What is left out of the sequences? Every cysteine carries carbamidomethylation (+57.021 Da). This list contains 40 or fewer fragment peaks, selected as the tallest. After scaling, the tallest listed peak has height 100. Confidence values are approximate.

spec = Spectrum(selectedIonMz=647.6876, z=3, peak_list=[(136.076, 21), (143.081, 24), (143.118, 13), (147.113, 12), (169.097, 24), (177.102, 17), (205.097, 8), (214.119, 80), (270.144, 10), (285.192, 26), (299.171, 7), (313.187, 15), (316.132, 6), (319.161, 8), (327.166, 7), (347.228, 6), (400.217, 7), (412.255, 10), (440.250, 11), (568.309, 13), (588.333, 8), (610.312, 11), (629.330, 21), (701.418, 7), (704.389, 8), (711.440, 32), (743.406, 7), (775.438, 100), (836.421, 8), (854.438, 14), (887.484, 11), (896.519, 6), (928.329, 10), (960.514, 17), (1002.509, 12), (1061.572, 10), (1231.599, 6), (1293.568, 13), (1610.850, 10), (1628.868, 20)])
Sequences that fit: {"AAAVPATGLQTGQPAM(ox)ITVK": 0.90}
Modified residues: oxidation on M16
Mass error: +0.4 ppm
Matched intensity: 71%
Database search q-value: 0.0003
Source protein: Uncharacterized protein (NVIE_022160, A0A060HSP5)
Observed mass: 1940.041 Da
Order taken from the database: P5-Q10, G12-Q13, P14-I17, T18-V19
Fragment matches: 143.081: b2, 147.113: y1, 169.097: int PA, 214.119: b3, 270.144: int PAT, 285.192: a4, 299.171: int GLQ, 313.187: b4, 316.132: int PAM(ox), 327.166: int PATG, 347.228: y3, 400.217: int TGLQ, 440.250: int PATGL, 568.309: int PATGLQ, 629.330: int PAM(ox)ITV, 711.440: y7-64, 775.438: y7, 896.519: y9-64, 960.514: y9, 1061.572: y10, 1610.850: y16-18, 1628.868: y16

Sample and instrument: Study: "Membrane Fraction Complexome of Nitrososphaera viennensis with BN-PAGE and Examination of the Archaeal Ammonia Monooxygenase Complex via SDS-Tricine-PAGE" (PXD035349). Sample source (organism): Nitrososphaera viennensis EN76. Sample conditions: strain: EN76; material: membrane fraction; medium: freshwater medium with ammonium chloride and pyruvate; setting: continuous bioreactor culture; extract: n-dodecyl-beta-D-maltoside solubilised membrane proteins, gel bands. Digestion: trypsin. Acquired on Q Exactive HF. Processing: isotope clusters collapsed and converted to charge 1; other peaks left as measured.